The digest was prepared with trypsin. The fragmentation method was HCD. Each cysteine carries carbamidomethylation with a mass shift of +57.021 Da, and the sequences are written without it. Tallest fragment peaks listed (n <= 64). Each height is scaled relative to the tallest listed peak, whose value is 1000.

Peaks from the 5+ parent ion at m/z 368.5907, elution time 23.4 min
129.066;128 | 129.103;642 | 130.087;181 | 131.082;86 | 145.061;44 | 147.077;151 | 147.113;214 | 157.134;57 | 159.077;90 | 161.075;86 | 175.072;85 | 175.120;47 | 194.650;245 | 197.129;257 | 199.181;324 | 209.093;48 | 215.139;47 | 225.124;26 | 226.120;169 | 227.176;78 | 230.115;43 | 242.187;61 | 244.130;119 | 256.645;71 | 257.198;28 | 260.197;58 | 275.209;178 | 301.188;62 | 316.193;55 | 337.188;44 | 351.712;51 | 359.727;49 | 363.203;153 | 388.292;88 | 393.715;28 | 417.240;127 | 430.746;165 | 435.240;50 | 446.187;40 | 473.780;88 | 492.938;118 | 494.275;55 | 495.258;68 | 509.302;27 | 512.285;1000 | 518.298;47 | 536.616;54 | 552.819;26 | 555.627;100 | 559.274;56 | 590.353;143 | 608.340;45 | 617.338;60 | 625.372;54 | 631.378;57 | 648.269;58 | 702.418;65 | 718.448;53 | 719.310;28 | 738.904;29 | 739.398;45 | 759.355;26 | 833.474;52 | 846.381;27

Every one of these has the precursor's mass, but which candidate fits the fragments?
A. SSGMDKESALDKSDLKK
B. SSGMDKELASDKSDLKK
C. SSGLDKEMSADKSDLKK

Answer: A

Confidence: 99%
Assigned peaks:
y1	147.113
y2	275.209
y3	388.292
y3++	194.650
y5	590.353
y6	718.448
y6++	359.727
y7	833.474
y7++	417.240
y8++	473.780
y8+++	316.193
y9++	509.302
y10++	552.819
y11++	617.338
y13++	738.904
y13+++	492.938
y14+++	536.616
y15+++	555.627
b2	175.072
y1-H2O	129.103
y1-NH3	130.087
y2-H2O	257.198
y11-H2O++	608.340
a2	147.077
internal-DKSD	446.187